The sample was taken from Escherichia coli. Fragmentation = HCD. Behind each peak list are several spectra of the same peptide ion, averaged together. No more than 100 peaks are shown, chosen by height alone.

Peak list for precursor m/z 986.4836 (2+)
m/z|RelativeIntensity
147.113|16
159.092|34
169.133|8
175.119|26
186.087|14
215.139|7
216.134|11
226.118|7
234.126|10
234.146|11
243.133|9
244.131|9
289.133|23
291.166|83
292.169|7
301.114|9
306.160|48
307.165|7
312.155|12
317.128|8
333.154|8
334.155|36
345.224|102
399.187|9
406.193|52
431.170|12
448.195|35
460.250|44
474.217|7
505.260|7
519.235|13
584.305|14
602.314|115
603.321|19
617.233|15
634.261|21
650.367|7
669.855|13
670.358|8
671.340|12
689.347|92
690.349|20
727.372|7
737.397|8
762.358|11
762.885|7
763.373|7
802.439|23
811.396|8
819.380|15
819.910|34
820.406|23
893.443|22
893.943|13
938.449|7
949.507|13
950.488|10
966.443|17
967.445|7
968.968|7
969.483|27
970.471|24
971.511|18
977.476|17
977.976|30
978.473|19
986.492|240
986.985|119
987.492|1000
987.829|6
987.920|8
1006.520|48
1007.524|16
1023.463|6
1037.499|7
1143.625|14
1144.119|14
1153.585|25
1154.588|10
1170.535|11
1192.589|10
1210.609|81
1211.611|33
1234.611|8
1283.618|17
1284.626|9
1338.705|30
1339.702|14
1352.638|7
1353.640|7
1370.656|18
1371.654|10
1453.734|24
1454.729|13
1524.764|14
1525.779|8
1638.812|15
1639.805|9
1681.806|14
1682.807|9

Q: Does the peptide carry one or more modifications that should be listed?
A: Modifications to report: none.

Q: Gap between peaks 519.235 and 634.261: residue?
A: The match is aspartate (D): gap 115.026, residue mass 115.027.

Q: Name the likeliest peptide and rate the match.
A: WFNADKGFGFISPVDGSK - 0.99

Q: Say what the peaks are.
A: y1 at 147.113; immonium W at 159.092; int NA at 186.087; y2-H2O at 216.134; y2 at 234.146; int DK at 244.131; y3 at 291.166; y3 iso1 at 292.169; int NAD at 301.114; a2 at 306.160; a2 iso1 at 307.165; int PVD at 312.155; int FNA at 333.154; b2 at 334.155; int SPVD at 399.187; y4 at 406.193; b3-NH3 at 431.170; b3 at 448.195; y5 at 505.260; b4 at 519.235; y6-H2O at 584.305; y6 at 602.314; y6 iso1 at 603.321; b5-NH3 at 617.233; b5 at 634.261; y13^2+ at 669.855; y13^2+ iso1 at 670.358; y7-H2O at 671.340; y7 at 689.347; y7 iso1 at 690.349; y14^2+ at 727.372; b6 at 762.358; y15^2+ at 762.885; y15^2+ iso1 at 763.373; y16-NH3^2+ at 811.396; b7 at 819.380; y16^2+ at 819.910; y16^2+ iso1 at 820.406; y17^2+ at 893.443; y17^2+ iso1 at 893.943; a8 at 938.449; y9 at 949.507; b8 at 966.443; b8 iso1 at 967.445; prec-H2O^2+ at 977.476; prec-NH3^2+ at 977.976; prec-NH3^2+ iso1 at 978.473; prec^2+ at 986.492; prec^2+ iso1 at 986.985; y10 at 1006.520; y10 iso1 at 1007.524; b9 at 1023.463; y11 at 1153.585; y11 iso1 at 1154.588; b10 at 1170.535; y12-H2O at 1192.589; y12 at 1210.609; y12 iso1 at 1211.611; b11 at 1283.618; b11 iso1 at 1284.626; y13 at 1338.705; y13 iso1 at 1339.702; b12-H2O at 1352.638; b12-H2O iso1 at 1353.640; b12 at 1370.656; b12 iso1 at 1371.654; y14 at 1453.734; y14 iso1 at 1454.729; y15 at 1524.764; y15 iso1 at 1525.779; y16 at 1638.812; y16 iso1 at 1639.805; b15 at 1681.806; b15 iso1 at 1682.807

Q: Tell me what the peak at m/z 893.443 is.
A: That's y17^2+ at m/z 893.443, in other words the last 17 residues (FNADKGFGFISPVDGSK), charge 2+.

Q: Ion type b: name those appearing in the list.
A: b2, b3, b4, b5, b6, b7, b8, b9, b10, b11, b12 and b15.

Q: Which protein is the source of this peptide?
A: Cold shock-like protein CspB (cspB, P36995), residues 11 to 28.

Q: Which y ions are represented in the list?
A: y1, y2, y3, y4, y5, y6, y7, y9, y10, y11, y12, y13, y14, y15, y16 and y17.